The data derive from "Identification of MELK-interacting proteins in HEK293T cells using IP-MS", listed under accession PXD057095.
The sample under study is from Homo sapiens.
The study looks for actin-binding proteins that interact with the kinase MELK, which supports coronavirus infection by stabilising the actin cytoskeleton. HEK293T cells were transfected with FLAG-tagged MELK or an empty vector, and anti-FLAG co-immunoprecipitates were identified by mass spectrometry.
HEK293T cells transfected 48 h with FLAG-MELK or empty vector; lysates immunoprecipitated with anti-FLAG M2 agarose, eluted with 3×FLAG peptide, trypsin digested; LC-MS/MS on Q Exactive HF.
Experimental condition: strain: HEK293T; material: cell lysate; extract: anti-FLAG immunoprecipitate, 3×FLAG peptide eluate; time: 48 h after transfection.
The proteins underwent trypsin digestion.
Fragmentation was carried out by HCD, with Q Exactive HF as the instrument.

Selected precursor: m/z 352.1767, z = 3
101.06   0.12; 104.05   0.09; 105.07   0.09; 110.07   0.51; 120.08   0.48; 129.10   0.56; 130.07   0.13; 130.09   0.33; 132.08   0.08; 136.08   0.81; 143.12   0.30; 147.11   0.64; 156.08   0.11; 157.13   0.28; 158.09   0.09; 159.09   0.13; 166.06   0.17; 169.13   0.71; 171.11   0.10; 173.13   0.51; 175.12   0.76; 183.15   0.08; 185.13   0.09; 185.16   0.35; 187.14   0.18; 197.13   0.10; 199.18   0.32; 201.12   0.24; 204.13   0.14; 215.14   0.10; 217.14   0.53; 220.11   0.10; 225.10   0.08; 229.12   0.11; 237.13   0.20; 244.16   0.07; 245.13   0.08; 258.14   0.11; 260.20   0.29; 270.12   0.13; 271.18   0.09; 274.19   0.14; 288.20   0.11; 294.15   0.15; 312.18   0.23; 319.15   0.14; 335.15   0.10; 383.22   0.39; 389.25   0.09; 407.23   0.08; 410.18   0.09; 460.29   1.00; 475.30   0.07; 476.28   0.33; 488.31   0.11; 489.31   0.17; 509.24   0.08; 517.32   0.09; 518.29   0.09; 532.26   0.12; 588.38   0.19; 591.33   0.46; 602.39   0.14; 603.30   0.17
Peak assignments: 175.12 -> y1, 312.18 -> y2, 383.22 -> y3, 603.30 -> y5, 319.15 -> y8^3, 237.13 -> b2, 509.24 -> b5, 158.09 -> y1-17, 410.18 -> HSQG internal, 110.07 -> imm. H, 136.08 -> imm. Y
Shortlist:
1. VHSQGYAHR - confident, 99%
Molecular formula: C45H67N17O13; Calculated mass: 1053.5104 Da; Precursor mass error: -2.0 ppm; Explained intensity: 23%; Cleavages seen: 7 of 8; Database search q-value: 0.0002; Organism: Homo sapiens; Peptide ends: one end was not made by the enzyme